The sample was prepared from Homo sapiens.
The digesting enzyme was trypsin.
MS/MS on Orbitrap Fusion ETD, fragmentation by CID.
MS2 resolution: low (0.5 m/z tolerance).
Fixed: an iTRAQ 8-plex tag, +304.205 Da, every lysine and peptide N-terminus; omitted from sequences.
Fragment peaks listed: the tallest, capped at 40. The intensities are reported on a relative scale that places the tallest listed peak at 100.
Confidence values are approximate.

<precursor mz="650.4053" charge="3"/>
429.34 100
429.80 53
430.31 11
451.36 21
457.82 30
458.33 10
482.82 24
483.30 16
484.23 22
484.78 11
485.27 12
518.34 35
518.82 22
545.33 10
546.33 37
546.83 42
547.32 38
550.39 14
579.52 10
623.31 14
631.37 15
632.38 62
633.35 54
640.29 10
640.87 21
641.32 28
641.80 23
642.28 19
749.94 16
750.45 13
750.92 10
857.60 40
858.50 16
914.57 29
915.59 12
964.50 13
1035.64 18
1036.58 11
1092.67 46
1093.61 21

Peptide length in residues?
It contains 13 residues.

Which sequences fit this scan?
QGTIFLAGPPLVK
Probability: 0.99
Lower-ranked matches: n/a

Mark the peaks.
y5++ (429.34), y1 (451.36), y6++ (457.82), b6++ (482.82), b7++ (518.34), b8++ (546.83), y2 (550.39), y9++ (623.31), b12++ or y12-H2O++ (749.94), y5 (857.60), y5 13C (858.50), y6 (914.57), y6 13C (915.59), b6 (964.50), b7 (1035.64), b7 13C (1036.58), b8 (1092.67), b8 13C (1093.61)